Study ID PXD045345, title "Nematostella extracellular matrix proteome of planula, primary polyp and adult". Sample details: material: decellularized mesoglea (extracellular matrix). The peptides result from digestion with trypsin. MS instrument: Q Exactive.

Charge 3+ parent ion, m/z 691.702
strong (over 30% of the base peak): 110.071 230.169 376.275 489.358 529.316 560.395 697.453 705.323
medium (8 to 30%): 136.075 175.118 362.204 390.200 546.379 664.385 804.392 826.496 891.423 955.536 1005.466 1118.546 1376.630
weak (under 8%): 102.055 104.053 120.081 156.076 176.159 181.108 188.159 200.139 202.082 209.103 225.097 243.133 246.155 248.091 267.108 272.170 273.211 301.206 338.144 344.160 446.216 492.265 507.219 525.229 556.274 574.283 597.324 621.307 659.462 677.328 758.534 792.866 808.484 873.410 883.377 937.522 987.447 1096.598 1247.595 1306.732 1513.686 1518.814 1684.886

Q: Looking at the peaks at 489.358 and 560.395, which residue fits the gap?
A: Observed 71.037, residue mass 71.037, matched to alanine (A).

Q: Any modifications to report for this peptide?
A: Yes: a TMT 6/10/11-plex tag on the N-terminus, carbamidomethylation on C1 and a TMT 6/10/11-plex tag on K14.

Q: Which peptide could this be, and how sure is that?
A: [TMT6plex]-C[Carbamidomethyl]PSMVSNIEEHALK[TMT6plex]
Chance of being right: 0.99
Alternative assignments: none found

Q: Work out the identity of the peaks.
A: {"102.06": "imm E", "104.05": "imm M", "110.07": "imm H", "181.11": "internal HA-CO", "202.08": "internal SN", "209.10": "internal HA", "230.17": "intact tag", "243.13": "internal IE", "267.11": "internal EH", "338.14": "internal EHA", "362.20": "a1", "376.28": "y1", "390.20": "b1", "489.36": "y2", "556.27": "b3-H2O", "560.40": "y3", "574.28": "b3", "677.33": "a4", "697.45": "y4", "705.32": "b4", "792.87": "b12 2+", "804.39": "b5", "808.48": "y5-H2O", "826.50": "y5", "873.41": "b6-H2O", "891.42": "b6", "937.52": "y6-H2O", "955.54": "y6", "987.45": "b7-H2O", "1005.47": "b7", "1118.55": "b8", "1247.60": "b9", "1376.63": "b10", "1513.69": "b11"}